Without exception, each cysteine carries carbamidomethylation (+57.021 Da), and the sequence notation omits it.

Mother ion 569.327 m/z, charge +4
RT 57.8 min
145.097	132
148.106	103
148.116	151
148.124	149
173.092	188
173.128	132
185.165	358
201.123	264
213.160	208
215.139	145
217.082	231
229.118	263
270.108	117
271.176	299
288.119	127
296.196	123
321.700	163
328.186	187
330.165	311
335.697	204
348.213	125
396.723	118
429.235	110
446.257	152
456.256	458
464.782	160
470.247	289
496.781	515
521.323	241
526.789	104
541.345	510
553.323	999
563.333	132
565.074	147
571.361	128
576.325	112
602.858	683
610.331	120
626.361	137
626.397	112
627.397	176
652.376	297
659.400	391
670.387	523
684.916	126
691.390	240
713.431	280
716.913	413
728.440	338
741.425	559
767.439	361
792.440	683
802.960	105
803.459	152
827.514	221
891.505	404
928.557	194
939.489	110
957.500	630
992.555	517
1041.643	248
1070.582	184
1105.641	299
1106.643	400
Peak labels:
563.333,y4+
691.390,y5+ +Q
792.440,y6+ +T
396.723,y6++
891.505,y7+ +V
446.257,y7++
992.555,y8+ +T
496.781,y8++
1105.641,y9+ +L
553.323,y9++
602.858,y10++ +V
659.400,y11++ +L
716.913,y12++ +D
767.439,y13++ +T
802.960,y14++ +A
456.256,b4+
670.387,b6+ +IT
335.697,b6++
741.425,b7+ +A
957.500,b9+ +TD
1070.582,b10+ +L
627.397,y5-CH4SO+
728.440,y6-CH4SO+
827.514,y7-CH4SO+
928.557,y8-CH4SO+
464.782,y8-CH4SO++
1041.643,y9-CH4SO+
521.323,y9-CH4SO++
684.916,y12-CH4SO++
652.376,b6-H2O+
939.489,b9-H2O+
470.247,b9-H2O++
526.789,b10-H2O++
576.325,b11-H2O++
713.431,a7+
565.074,precursor-NH3++++
145.097,int TA-CO
173.092,int TA
173.128,int TV-CO
185.165,int LV-CO
201.123,int TV
213.160,int LV
215.139,int IT
217.082,int TD
229.118,int DL
270.108,int ATD-H2O
288.119,int ATD
328.186,int DLV
330.165,int TDL
429.235,int TDLV
803.459,y14++ iso1
1106.643,y9+ iso1
What it could be:
1) LREGITATDLVLTVTQM[Oxidation]LRK: very high, 99%
Modifications: oxidation on M17; Source protein: Aconitate hydratase A (acnA, P25516); Precursor neutral mass: 2273.279 Da; Residues whose order the peaks leave open: L1-G4, I5-T6, M17-K20

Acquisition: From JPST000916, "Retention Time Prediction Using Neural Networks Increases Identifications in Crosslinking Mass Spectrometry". The sample was obtained from Escherichia coli. Conditions of this sample: material: Fanconi anaemia monoubiquitin ligase complex; extract: SCX fractionation; fraction: SCX 25 to 28. The peptides result from digestion with trypsin. Which instrument? Q Exactive.